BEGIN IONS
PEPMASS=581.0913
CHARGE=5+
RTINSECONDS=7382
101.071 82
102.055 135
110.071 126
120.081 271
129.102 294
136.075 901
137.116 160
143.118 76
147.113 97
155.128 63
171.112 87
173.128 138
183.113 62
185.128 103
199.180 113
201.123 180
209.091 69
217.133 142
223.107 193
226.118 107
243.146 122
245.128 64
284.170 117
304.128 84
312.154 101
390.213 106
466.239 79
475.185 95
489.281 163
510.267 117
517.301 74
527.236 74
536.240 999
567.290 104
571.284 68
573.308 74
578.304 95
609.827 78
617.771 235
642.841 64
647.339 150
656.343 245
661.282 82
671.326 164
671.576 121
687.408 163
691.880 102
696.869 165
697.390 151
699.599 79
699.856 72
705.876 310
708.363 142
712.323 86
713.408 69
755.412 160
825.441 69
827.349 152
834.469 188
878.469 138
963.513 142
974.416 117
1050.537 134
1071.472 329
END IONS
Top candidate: NKFVLSGNLHGGSVVASYPFDDSPEHK
Match probability: 0.99
Runners-up: none
Theoretical neutral mass: 2900.4093 Da; Precursor error: +3.7 ppm; Bond coverage: 15 of 26; Source protein: Carboxypeptidase D (CPD, O75976); Protein positions: 248-274; Taxon: Homo sapiens; Precursor neutral mass: 2900.420 Da
Peak labels: y9++ at 536.24, imm Y at 136.08, y9 at 1071.47, b14++ at 705.88, y1-H2O at 129.10, imm F at 120.08, b13++ at 656.34, y10++ at 617.77, LS internal at 201.12, b14-H2O++ at 696.87, b4 at 489.28, b15++ at 755.41, y7 at 827.35, b13-H2O++ at 647.34, PF-CO internal at 217.13, LS-CO internal at 173.13, imm E at 102.06, imm H at 110.07, b2 at 243.15, y8 at 974.42, y4 at 510.27, y2 at 284.17, b2-NH3 at 226.12, b3 at 390.21, y1 at 147.11, PFDD internal at 475.19, VA internal at 171.11, y6 at 712.32, y11++ at 661.28, VA-CO internal at 143.12, y9-H2O++ at 527.24, b17-H2O++ at 825.44, PF internal at 245.13, LS-H2O internal at 183.11

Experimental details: The analysed material came from Homo sapiens. Experimental condition: material: prostate tissue (FFPE radical prostatectomy); extract: whole cell protein extract, SAX fractionated; method: Super-SILAC spike-in reference, Q Exactive. Digestion of the proteins employed trypsin. Fragmentation: HCD.